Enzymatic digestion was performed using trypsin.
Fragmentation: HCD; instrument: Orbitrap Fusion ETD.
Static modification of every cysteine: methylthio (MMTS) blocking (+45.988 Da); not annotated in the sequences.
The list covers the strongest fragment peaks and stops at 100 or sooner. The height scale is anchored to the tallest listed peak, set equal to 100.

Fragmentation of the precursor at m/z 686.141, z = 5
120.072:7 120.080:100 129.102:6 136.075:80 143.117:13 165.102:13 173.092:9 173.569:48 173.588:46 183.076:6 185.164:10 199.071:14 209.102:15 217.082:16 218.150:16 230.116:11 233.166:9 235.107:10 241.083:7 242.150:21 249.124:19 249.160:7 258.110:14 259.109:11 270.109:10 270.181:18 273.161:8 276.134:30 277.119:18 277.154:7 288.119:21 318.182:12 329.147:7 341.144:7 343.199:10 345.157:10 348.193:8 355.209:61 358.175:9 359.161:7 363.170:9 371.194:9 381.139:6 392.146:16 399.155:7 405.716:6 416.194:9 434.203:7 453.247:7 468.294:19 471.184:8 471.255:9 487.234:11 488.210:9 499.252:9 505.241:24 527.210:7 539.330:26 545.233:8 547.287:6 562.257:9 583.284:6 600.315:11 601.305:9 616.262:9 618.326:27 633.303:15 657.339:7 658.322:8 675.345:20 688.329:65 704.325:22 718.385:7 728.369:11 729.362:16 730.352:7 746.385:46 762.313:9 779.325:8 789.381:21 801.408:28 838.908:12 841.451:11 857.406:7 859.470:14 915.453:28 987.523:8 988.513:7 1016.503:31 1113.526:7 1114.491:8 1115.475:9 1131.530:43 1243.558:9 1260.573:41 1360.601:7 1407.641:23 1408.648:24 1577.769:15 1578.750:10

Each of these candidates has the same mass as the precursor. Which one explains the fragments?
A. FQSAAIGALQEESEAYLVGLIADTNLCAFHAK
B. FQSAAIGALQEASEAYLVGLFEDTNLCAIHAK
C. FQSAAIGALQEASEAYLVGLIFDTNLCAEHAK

The answer is FQSAAIGALQEASEAYLVGLFEDTNLCAIHAK, option B. Matches (b and y ions) = 11 for A, 24 for B and 16 for C.

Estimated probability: 99%
Fragment annotation: 218.15: y2, 355.21: y3, 468.29: y4, 539.33: y5, 688.33: y6, 230.12: y6(3+), 801.41: y7, 915.45: y8, 1016.50: y9, 1131.53: y10, 1260.57: y11, 1407.64: y12, 704.33: y12(2+), 789.38: y14(2+), 838.91: y15(2+), 276.13: b2, 363.17: b3, 434.20: b4, 505.24: b5, 618.33: b6, 675.35: b7, 746.39: b8, 859.47: b9, 987.52: b10, 129.10: y1-H2O, 1113.53: y10-H2O, 1114.49: y10-NH3, 1243.56: y11-NH3, 259.11: b2-NH3, 345.16: b3-H2O, 416.19: b4-H2O, 487.23: b5-H2O, 488.21: b5-NH3, 600.32: b6-H2O, 601.31: b6-NH3, 657.34: b7-H2O, 658.32: b7-NH3, 728.37: b8-H2O, 729.36: b8-NH3, 841.45: b9-H2O, 718.39: a8, 199.07: int SE-H2O, 209.10: int HA, 217.08: int SE, 235.11: int AY, 242.15: int LQ, 249.12: int FE-CO, 249.16: int YL-CO, 258.11: int QE, 270.11: int EAS-H2O, 270.18: int LVG, 277.12: int FE, 277.15: int YL, 288.12: int EAS, 318.18: int GLF, 329.15: int QEA, 343.20: int SAAI, 348.19: int AYL, 358.18: int QSAA, 371.19: int LQE, 392.15: int FED, 471.18: int CAIH, 120.08: imm F, 136.08: imm Y, 1408.65: y12 M+1